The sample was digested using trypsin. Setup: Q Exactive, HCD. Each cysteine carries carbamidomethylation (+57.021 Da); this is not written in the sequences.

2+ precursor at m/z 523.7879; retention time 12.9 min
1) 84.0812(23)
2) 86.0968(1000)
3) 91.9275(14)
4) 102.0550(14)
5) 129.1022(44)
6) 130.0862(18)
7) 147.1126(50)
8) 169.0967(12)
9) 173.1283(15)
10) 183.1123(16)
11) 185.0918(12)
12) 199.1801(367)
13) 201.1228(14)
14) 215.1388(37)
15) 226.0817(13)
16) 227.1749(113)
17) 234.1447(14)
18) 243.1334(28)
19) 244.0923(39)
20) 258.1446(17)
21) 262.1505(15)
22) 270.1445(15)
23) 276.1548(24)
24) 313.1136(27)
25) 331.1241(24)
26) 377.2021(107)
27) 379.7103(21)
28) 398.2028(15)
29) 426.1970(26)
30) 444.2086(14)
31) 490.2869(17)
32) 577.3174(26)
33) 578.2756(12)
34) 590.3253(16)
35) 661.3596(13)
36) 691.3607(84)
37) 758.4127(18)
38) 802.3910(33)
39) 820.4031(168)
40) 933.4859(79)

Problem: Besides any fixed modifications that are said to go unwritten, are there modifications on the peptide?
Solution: None.

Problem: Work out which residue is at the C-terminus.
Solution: K, that is, lysine.

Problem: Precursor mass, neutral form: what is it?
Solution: In daltons, 1045.561, from (m/z − 1.00728) × 2.

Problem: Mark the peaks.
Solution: 147.1126 -> y1 | 276.1548 -> y2 | 377.2021 -> y3 | 490.2869 -> y4 | 577.3174 -> y5 | 691.3607 -> y6 | 820.4031 -> y7 | 933.4859 -> y8 | 227.1749 -> b2 | 129.1022 -> y1-H2O | 130.0862 -> y1-NH3 | 258.1446 -> y2-H2O | 802.3910 -> y7-H2O | 199.1801 -> a2 | 173.1283 -> int. SI-CO | 183.1123 -> int. SI-H2O | 201.1228 -> int. SI | 215.1388 -> int. IT | 226.0817 -> int. EN-H2O | 243.1334 -> int. LE | 244.0923 -> int. EN | 313.1136 -> int. ENS-H2O | 331.1241 -> int. ENS | 444.2086 -> int. LENS | 84.0812 -> imm. K-NH3 | 86.0968 -> imm. L/I | 102.0550 -> imm. E

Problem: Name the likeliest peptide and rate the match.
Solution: ILENSITEK (99%)

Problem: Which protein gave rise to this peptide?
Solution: Aminotransferase (Cthe_0580, A3DCY7, Acetivibrio thermocellus), residues 161 to 169.